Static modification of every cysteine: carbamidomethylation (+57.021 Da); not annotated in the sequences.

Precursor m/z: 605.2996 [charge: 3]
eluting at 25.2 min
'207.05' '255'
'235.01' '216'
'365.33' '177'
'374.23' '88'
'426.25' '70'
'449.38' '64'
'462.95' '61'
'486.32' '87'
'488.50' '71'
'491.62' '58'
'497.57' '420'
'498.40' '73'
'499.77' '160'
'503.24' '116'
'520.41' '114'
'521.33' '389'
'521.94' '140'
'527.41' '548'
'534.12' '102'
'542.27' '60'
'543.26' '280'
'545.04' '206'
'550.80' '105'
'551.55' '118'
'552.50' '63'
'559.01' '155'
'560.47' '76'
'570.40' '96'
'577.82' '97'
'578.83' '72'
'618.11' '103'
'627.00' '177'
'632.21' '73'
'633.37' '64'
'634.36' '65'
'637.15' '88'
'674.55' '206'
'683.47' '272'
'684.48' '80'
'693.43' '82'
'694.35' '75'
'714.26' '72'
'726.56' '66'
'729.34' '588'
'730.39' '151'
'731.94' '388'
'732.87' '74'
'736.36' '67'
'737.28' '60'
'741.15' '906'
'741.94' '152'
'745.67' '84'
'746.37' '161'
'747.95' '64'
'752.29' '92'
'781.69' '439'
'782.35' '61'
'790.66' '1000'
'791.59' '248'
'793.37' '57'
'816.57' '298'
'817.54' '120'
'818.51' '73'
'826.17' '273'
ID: YAVDLNKGHSPEEAQR (prob. 99%)
Formula: C77H120N24O27; Calculated monoisotopic mass: 1812.8755 Da; Precursor mass error: +0.8 ppm; Explained intensity: 52%; Backbone bonds with an ion: 10 of 15; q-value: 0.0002; Precursor neutral mass: 1812.877 Da
Matched peaks: y3 (374.23); y4 (503.24); y5 (632.21); y6 (729.34); y6(2+) (365.33); y7 (816.57); y11(2+) (627.00); y12(2+) (683.47); y13(2+) (741.15); y14(2+) (790.66); y14(3+) (527.41); y15(2+) (826.17); b2 (235.01); b4 (449.38); b9(2+) (499.77); b10(2+) (543.26); y4-17 (486.32); a2 (207.05); y6+i (730.39); y7+i (817.54)

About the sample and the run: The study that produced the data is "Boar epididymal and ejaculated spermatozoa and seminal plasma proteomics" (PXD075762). The sample under study is from Sus scrofa domesticus. Recorded for this sample: strain: Pietrain; material: ejaculated spermatozoa; health: mature fertile; fraction: gel band 3; extract: SDS extraction, SDS-PAGE in-gel tryptic digest. The peptides come from proteins digested with trypsin. Fragmentation by CID; spectra measured on LTQ Orbitrap Velos. Fragments were measured at unit resolution, so match them within 0.5 m/z.